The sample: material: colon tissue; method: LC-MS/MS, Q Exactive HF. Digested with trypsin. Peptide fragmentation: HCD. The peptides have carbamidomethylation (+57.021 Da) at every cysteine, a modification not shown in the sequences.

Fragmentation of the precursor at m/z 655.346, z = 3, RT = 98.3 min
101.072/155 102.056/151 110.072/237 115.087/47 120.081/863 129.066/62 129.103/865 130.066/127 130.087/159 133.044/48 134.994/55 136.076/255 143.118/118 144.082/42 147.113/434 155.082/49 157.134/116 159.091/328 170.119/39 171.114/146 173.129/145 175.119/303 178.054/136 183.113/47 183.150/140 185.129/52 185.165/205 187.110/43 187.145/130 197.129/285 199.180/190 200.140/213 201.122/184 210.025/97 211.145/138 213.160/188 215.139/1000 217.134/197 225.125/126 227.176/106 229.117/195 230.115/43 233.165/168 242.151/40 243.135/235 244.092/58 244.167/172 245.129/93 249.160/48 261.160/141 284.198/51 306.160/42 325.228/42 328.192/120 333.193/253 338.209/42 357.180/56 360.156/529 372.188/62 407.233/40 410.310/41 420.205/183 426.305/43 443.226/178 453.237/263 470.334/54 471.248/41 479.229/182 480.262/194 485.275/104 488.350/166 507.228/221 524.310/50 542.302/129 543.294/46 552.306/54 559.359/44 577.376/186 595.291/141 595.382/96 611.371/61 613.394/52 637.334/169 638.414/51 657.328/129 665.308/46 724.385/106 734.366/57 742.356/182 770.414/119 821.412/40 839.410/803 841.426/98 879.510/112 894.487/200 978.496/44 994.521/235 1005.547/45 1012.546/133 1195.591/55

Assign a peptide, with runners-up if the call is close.
1) ELLDVAKQDIPFDFWK - 99%

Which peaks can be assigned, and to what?
147.113: y1+, 333.193: y2+, 480.262: y3+, 595.291: y4+, 742.356: y5+, 839.410: y6+, 420.205: y6++, 1195.591: y9+, 243.135: b2+, 471.248: b4+, 1012.546: b9+, 129.103: y1-H2O+, 130.087: y1-NH3+, 821.412: y6-H2O+, 225.125: b2-H2O+, 338.209: b3-H2O+, 453.237: b4-H2O+, 552.306: b5-H2O+, 879.510: b8-H2O+, 994.521: b9-H2O+, 734.366: b13-NH3++, 102.056: a1+, 215.139: a2+, 357.180: int QDI, 360.156: int PFD, 372.188: int KQD, 443.226: int AKQD, 485.275: int KQDI, 507.228: int PFDF, 101.072: immonium Q, 120.081: immonium F, 159.091: immonium W

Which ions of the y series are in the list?
y1, y2, y3, y4, y5, y6 and y9.

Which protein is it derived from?
Ectonucleoside triphosphate diphosphohydrolase 6 (ENTPD6, O75354), residues 158 to 173.

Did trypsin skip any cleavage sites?
1 altogether: after K7.